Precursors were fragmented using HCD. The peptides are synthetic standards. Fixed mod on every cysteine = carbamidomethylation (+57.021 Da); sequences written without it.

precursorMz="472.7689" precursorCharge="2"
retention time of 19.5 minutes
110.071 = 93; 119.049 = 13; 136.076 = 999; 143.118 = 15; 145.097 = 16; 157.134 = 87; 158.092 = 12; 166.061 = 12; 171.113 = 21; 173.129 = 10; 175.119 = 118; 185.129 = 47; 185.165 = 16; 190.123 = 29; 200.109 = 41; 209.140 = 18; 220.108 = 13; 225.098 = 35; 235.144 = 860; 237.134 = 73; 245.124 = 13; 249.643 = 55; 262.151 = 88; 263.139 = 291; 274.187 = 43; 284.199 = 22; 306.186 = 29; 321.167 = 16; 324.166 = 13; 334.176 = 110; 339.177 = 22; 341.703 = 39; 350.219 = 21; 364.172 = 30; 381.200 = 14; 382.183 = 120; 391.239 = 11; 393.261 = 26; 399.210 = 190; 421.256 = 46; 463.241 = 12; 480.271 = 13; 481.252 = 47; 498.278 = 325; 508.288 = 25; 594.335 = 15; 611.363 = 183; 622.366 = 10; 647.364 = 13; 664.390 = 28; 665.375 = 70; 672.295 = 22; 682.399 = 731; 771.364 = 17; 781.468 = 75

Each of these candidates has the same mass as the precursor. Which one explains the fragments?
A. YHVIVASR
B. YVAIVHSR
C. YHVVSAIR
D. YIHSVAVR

B, which is YVAIVHSR.

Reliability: confident
Explained peaks: 110.07 Imm-H, 136.08 Imm-Y, 143.12 VA-CO internal, 157.13 AI-CO internal, 158.09 y1-NH3+, 171.11 VA internal, 175.12 y1+, 185.13 AI internal, 209.14 VH-CO internal, 225.10 HS internal, 235.14 a2+, 237.13 VH internal, 249.64 y4++, 262.15 y2+, 263.14 b2+, 284.20 VAI internal, 306.19 y5++, 324.17 VHS internal, 334.18 b3+, 341.70 y6++, 350.22 IVH internal, 381.20 y3-H2O+, 382.18 y3-NH3+, 391.24 y7++, 399.21 y3+, 421.26 AIVH internal, 480.27 y4-H2O+, 481.25 y4-NH3+, 498.28 y4+, 594.34 y5-NH3+, 611.36 y5+, 664.39 y6-H2O+, 665.38 b6-H2O+, 682.40 y6+, 781.47 y7+